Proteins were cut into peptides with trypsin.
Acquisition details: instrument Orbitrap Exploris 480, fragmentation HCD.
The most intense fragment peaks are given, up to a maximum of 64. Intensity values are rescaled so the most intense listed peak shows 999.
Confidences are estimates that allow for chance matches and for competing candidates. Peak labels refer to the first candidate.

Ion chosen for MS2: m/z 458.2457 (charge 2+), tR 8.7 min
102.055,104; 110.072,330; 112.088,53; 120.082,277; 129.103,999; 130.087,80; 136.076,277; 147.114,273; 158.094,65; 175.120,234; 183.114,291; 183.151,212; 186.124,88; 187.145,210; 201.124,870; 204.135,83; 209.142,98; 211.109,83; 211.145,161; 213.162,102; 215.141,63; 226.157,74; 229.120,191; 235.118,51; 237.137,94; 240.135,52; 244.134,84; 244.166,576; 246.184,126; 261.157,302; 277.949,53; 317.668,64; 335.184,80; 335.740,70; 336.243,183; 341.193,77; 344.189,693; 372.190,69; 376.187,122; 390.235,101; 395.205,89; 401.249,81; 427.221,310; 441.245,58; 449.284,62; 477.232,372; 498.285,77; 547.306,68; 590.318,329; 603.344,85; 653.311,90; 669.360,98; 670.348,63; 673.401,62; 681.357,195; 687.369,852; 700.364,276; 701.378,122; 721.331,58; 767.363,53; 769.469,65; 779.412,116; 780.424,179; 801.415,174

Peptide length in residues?
Number of residues: 8.

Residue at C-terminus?
Residue: lysine (K).

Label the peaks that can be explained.
y1 +K	147.11
y2 +N	261.16
y3 +D	376.19
y4 +T	477.23
y5 +L	590.32
y6 +P	687.37
y6++	344.19
b2 +EV	229.12
y1-H2O	129.10
y1-NH3	130.09
y2-NH3	244.13
y6-H2O	669.36
y6-NH3	670.35
y6-H2O++	335.18
b2-H2O	211.11
a1	102.06
a2	201.12
internal PLTD	427.22

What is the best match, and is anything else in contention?
- EVPLTDNK, high

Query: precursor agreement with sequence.
Calculated m/z: 458.2427; error: +6.5 ppm.

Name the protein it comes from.
Substrate binding domain of ABC-type glycine betaine transport system (DEACI_1283, A0A8S0X480), residues 243 to 250.